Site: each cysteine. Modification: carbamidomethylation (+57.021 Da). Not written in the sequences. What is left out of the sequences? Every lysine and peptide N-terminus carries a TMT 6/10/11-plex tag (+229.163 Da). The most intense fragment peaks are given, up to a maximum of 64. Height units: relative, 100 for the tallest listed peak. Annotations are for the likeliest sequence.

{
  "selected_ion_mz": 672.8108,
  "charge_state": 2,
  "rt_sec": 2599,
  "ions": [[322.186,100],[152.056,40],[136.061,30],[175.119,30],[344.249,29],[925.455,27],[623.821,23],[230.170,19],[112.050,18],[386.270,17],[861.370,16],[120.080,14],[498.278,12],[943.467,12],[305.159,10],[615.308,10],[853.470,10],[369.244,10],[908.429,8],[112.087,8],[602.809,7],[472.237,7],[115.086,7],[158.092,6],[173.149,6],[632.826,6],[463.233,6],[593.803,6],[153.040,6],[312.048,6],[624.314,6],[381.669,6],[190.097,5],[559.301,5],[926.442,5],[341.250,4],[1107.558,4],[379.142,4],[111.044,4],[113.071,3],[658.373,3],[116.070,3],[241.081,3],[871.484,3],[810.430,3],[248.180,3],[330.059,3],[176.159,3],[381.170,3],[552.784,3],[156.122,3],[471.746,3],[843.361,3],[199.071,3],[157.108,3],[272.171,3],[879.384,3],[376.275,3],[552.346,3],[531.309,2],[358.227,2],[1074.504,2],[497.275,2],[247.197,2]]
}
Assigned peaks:
| m/z | ion |
|---|---|
| 112.087 | imm(R-NH3) |
| 120.080 | imm(F) |
| 157.108 | y1-H2O |
| 158.092 | y1-NH3 |
| 175.119 | y1 |
| 230.170 | cleaved tag |
| 305.159 | y2-NH3 |
| 322.186 | y2 |
| 381.669 | b4-NH3 2+ |
| 386.270 | b1 |
| 463.233 | b6-H3PO4 2+ |
| 552.346 | b3-H3PO4 |
| 623.821 | prec-H3PO4 2+ |
| 810.430 | b5-H3PO4 |
| 861.370 | y7-H3PO4 |
| 925.455 | b6-H3PO4 |
Proposed peptides: {"RPS[+79.9663]EEDFR": "99%"}
Modified residues: phosphorylation on S3
Calculated mass: 1343.6074 Da
Share of listed intensity explained: 47%
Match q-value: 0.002
Neutral mass: 1343.607 Da

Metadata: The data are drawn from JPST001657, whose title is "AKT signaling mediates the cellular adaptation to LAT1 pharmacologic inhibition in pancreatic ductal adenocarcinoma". The sample originates from Homo sapiens. Digestion was done with trypsin. Instrument: Q Exactive.